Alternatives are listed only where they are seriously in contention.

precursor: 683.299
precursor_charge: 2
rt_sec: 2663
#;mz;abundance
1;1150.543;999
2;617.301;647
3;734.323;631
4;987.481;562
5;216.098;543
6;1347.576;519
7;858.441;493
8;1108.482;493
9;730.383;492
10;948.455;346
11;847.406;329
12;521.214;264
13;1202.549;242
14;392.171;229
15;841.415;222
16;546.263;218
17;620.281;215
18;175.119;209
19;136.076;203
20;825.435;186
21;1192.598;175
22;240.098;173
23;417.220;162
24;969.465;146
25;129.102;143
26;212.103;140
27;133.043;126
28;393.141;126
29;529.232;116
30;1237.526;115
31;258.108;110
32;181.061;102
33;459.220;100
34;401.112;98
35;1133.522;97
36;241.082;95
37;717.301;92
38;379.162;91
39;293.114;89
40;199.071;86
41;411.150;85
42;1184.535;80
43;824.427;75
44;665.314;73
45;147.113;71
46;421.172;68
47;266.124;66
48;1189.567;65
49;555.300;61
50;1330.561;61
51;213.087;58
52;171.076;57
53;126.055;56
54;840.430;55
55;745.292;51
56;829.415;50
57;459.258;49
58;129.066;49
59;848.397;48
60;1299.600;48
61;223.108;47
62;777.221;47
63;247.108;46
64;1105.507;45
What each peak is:
imm C(cam)	133.04
y1	175.12
b2-18	240.10
b2-17	241.08
b2	258.11
y3	392.17
b3-17	401.11
y4	521.21
y5	620.28
y6-17	717.30
y6	734.32
y7	847.41
y8	948.46
y9	1108.48
y10	1237.53
Best hit: QEC[Carbamidomethyl]TLNVEGC[Carbamidomethyl]R
Match confidence: 0.99
Could also be: nothing close
Mods: carbamidomethylation on C3 and carbamidomethylation on C10; Monoisotopic mass: 1364.5813 Da; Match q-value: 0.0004; Protein match: VWFC domain-containing protein (g.37336, A0A1B6EM93); Position in protein: 181-191

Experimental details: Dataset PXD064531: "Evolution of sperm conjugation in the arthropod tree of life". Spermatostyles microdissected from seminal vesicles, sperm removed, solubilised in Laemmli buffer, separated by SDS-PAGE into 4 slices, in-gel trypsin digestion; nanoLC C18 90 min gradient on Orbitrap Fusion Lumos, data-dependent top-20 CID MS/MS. Recorded for this sample: organism: Cuerna striata; material: spermatostyles (pooled from several males); extract: SDS-PAGE gel slice, in-gel tryptic digest; fraction: gel slice 3. Digestion protease: trypsin. The experiment used Orbitrap Fusion Lumos as its mass spectrometer.